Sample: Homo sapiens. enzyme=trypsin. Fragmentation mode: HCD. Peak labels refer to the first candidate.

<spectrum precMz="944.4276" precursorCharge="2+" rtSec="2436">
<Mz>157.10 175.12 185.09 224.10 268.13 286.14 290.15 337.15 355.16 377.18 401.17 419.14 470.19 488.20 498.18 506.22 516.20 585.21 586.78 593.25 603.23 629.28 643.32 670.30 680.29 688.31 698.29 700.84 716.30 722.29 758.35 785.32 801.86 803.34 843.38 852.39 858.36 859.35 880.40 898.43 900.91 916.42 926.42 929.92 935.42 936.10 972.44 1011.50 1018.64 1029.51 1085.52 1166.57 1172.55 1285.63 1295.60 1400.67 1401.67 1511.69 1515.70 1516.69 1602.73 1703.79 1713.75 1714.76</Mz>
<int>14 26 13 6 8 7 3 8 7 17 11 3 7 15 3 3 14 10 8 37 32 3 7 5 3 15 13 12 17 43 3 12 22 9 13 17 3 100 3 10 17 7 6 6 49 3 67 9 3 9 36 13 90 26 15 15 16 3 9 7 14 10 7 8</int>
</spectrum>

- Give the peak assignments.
  y7	859.35
y10	1172.55
y8	972.44
p-H2O 2+	935.42
y6	722.29
y5	593.25
y9	1085.52
b6	603.23
y1	175.12
y11	1285.63
y14 2+	801.86
y16 2+	900.91
b7	716.30
y15 2+	852.39
y3	377.18
y12 13C	1401.67
y12	1400.67
b12	1295.60
b5	488.20
a7	688.31
a2	157.10
y14	1602.73
int(PTSDD)	516.20
y15-H2O 2+	843.38
b7-H2O	698.29
b11	1166.57
b2	185.09
b8-H2O	785.32
y12 2+	700.84
int(PTSD)	401.17
y15	1703.79
b6-H2O	585.21
y13	1515.70
b10-H2O	1011.50
b8	803.34
b10	1029.51
y10 2+	586.78
b3-H2O	268.13
b16 13C	1714.76
b3	286.14
b5-H2O	470.19
b9	916.42
y11 2+	643.32
b4-H2O	355.16
b16	1713.75
int(PTSDDI)	629.28
y4	506.22
b14	1511.69
y2	290.15
y13 2+	758.35
int(TSDD)	419.14

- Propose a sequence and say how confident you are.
  SPTSDDISLLHESQ(deam)SDR, probability 0.99

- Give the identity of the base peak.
  m/z 859.35, ion y7, the last 7 residues (HESQSDR), charge 1+.

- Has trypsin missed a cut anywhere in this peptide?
  No site was missed.